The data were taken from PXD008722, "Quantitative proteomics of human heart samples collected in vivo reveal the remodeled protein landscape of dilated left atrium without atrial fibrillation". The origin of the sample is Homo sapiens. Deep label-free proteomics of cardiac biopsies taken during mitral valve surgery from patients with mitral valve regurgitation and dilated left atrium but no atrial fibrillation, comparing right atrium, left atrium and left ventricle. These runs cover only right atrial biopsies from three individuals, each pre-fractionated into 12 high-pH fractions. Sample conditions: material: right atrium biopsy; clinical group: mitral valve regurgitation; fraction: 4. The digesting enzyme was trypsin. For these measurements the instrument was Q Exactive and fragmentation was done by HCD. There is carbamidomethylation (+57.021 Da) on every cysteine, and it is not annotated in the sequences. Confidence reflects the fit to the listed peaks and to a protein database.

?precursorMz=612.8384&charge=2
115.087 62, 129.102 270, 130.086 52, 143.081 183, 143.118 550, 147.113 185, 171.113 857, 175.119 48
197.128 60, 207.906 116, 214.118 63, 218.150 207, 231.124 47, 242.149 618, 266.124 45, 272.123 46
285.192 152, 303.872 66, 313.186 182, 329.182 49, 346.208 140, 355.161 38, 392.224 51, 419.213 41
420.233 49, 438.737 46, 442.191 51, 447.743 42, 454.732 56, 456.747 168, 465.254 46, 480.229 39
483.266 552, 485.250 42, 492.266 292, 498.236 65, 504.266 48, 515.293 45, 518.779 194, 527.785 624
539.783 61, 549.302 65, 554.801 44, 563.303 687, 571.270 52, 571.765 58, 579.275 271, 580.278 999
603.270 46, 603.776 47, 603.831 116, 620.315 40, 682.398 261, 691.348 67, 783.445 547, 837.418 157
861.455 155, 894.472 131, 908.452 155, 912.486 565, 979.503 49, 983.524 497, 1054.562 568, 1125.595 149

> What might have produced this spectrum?
VAAAETAKHQAK (very high)

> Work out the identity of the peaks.
115.087 [internal-AA-CO]; 129.102 [y_1-H2O]; 130.086 [y_1-NH3]; 143.081 [internal-AA]; 143.118 [a_2]; 147.113 [y_1]; 171.113 [b_2]; 214.118 [internal-AAA]; 218.150 [y_2]; 242.149 [b_3]; 266.124 [internal-HQ]; 272.123 [internal-AAE]; 285.192 [a_4]; 313.186 [b_4]; 329.182 [y_3-NH3]; 346.208 [y_3]; 392.224 [y_7^2]; 447.743 [y_8-H2O^2]; 456.747 [y_8^2]; 465.254 [y_4-H2O]; 483.266 [y_4]; 492.266 [y_9^2]; 504.266 [b_10^2]; 518.779 [y_10-H2O^2]; 527.785 [y_10^2]; 539.783 [b_11^2]; 563.303 [y_11^2]; 603.831 [p-H2O^2]; 682.398 [y_6]; 783.445 [y_7]; 861.455 [b_9-H2O]; 894.472 [y_8-H2O]; 912.486 [y_8]; 983.524 [y_9]; 1054.562 [y_10]; 1125.595 [y_11]

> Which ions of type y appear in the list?
y1, y2, y3, y4, y6, y7, y8, y9, y10 and y11.

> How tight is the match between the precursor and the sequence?
With a calculated m/z of 612.8384, the error comes to 0.0 ppm.

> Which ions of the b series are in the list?
b2, b3, b4, b10 and b11.